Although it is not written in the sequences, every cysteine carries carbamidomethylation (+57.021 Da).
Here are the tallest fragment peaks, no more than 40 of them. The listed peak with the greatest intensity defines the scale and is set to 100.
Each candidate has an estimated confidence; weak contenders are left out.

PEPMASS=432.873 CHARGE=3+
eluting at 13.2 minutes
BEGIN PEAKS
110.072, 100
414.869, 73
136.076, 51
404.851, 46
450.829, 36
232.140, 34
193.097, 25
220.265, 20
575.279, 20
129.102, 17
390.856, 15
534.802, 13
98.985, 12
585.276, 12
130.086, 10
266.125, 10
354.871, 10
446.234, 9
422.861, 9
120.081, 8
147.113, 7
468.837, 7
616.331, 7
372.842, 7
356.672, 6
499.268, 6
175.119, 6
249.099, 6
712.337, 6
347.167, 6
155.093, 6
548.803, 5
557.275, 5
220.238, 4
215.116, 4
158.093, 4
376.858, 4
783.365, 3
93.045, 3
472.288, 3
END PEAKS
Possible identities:
* HQTFAHEVDGR (confident)
Calculated mass: 1295.6007 Da; Explained intensity: 37%; Bonds covered: 8 of 10; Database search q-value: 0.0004; Measured neutral mass: 1295.597 Da; Residues whose order the peaks leave open: H1-Q2, T3-F4
Fragment matches:
* 175.119 = y1
* 232.140 = y2
* 347.167 = y3
* 446.234 = y4
* 575.279 = y5
* 712.337 = y6
* 356.672 = y6++
* 783.365 = y7
* 266.125 = b2
* 585.276 = b5
* 158.093 = y1-NH3
* 215.116 = y2-NH3
* 249.099 = b2-NH3
* 110.072 = imm(H)
* 120.081 = imm(F)

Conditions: Enzyme: trypsin. Spectra were acquired by HCD fragmentation; the instrument was Q Exactive HF.